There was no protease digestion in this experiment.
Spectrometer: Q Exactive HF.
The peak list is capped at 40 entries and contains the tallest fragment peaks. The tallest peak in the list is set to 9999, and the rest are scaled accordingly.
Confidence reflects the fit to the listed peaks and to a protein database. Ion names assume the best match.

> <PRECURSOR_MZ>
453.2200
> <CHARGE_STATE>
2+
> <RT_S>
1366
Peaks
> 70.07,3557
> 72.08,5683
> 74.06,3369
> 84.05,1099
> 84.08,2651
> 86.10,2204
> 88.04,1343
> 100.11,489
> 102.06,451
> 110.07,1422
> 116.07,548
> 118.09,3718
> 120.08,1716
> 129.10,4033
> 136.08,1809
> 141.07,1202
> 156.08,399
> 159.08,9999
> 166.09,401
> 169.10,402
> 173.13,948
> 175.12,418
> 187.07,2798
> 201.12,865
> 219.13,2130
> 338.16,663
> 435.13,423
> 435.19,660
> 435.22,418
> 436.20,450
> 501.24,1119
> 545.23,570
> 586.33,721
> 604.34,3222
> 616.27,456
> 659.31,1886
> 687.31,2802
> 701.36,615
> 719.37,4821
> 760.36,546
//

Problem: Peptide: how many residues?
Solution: Number of residues: 9.

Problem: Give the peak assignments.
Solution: 118.09 = y1 +V; 219.13 = y2 +T; 604.34 = y6; 719.37 = y7 +D; 187.07 = b2 +DA; 545.23 = b5 +DSR; 616.27 = b6 +A; 687.31 = b7 +A; 201.12 = y2-H2O; 586.33 = y6-H2O; 701.36 = y7-H2O; 88.04 = a1; 159.08 = a2; 659.31 = a7; 72.08 = V immonium; 74.06 = T immonium

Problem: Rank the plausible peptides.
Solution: DADSRAATV (confidence 99%)

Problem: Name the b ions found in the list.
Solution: b2, b5, b6 and b7.

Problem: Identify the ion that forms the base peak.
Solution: m/z 159.08 is assigned as a2, that is, the first 2 residues (DA), charge 1+, minus CO.

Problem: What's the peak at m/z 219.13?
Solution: The signal at m/z 219.13 corresponds to y2, namely the last 2 residues (TV), charge 1+.